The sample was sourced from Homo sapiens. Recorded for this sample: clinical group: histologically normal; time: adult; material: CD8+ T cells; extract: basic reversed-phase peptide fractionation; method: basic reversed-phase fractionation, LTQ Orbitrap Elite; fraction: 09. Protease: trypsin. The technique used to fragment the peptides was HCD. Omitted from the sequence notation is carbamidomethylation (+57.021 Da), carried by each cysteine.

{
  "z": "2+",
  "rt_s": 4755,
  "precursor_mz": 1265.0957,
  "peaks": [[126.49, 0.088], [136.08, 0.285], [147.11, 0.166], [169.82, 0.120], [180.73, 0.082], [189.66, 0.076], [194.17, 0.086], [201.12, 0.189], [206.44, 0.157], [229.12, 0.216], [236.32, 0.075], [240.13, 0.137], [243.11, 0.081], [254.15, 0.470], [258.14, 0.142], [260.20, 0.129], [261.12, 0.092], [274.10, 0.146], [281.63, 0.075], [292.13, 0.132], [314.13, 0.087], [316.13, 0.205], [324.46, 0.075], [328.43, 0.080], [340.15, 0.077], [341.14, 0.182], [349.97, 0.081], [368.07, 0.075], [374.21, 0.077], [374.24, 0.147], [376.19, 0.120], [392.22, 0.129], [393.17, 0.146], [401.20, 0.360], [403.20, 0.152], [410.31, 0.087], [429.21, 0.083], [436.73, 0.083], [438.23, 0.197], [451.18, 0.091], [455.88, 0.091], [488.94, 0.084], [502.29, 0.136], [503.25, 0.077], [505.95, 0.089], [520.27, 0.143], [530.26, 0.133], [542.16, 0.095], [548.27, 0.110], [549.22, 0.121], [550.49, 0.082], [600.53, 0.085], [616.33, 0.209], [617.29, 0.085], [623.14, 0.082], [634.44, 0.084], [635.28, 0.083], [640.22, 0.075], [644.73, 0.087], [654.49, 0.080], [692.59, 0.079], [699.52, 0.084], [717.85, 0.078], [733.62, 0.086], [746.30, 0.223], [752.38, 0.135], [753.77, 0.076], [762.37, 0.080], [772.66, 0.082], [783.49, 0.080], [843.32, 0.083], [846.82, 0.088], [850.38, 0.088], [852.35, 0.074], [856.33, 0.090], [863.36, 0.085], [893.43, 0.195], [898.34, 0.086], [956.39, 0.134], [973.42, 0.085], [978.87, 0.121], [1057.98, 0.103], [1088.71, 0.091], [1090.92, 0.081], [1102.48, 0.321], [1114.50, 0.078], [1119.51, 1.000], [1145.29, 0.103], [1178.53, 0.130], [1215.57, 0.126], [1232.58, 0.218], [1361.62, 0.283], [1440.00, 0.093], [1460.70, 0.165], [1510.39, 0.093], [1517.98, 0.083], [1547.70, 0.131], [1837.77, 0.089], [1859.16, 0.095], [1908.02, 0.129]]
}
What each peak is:
| m/z | ion |
|---|---|
| 147.11 | y1+ |
| 260.20 | y2+ |
| 374.24 | y3+ |
| 502.29 | y4+ |
| 616.33 | y5+ |
| 401.20 | b4+ |
| 548.27 | b5+ |
| 762.37 | y6-NH3+ |
| 254.15 | b3-H2O+ |
| 530.26 | b5-H2O+ |
| 617.29 | b6-H2O+ |
| 520.27 | a5+ |
| 136.08 | Imm-Y |
Interpretation: ATVEFSTDMSVELPENYNQNIK - strong, 90%
Mods: none
Molecular formula: C109H169N27O40S
Mass error: +1.1 ppm
Intensity explained: 19%
Source protein: Nesprin-2 (SYNE2, Q8WXH0)
Position in protein: 696-717
Precursor neutral mass: 2528.177 Da
Stretches of unproven order: A1-E4, S6-Y17